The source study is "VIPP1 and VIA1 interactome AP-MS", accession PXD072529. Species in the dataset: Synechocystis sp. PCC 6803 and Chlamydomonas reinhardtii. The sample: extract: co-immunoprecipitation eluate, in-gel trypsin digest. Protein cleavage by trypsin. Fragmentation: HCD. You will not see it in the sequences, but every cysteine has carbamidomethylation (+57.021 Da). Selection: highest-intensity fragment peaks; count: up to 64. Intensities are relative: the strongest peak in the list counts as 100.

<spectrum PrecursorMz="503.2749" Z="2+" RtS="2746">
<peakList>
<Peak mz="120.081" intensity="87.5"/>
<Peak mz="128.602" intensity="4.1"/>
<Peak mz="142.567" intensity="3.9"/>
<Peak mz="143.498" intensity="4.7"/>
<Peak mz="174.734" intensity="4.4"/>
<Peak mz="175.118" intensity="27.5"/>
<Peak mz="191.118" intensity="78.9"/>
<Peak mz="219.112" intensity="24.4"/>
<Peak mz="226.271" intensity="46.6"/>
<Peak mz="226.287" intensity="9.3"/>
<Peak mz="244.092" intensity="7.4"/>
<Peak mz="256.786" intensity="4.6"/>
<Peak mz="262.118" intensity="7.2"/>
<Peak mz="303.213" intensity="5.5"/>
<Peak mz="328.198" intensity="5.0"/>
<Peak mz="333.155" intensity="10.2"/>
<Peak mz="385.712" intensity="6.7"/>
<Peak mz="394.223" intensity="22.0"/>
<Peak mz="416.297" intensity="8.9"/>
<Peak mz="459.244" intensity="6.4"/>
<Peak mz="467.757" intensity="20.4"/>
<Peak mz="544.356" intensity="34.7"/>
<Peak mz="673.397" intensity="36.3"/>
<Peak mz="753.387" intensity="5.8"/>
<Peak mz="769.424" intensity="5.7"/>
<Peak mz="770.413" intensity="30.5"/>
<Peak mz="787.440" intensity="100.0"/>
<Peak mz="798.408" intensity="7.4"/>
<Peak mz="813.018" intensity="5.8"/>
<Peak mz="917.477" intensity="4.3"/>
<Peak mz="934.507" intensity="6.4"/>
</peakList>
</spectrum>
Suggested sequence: AFNEQLKR
Confidence in the match: 0.99
Mods: none
Chemical formula: C44H72N14O13
Mass error: -5.0 ppm
Intensity explained: 85%
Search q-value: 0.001
Observed mass: 1004.535 Da
Assigned peaks: 120.081 imm. F, 175.118 y1, 191.118 a2, 219.112 b2, 244.092 int(NE), 262.118 int(FN), 303.213 y2, 328.198 y5-H2O^2, 333.155 b3, 385.712 y6-NH3^2, 394.223 y6^2, 416.297 y3, 459.244 y7-NH3^2, 467.757 y7^2, 544.356 y4, 673.397 y5, 769.424 y6-H2O, 770.413 y6-NH3, 787.440 y6, 917.477 y7-NH3, 934.507 y7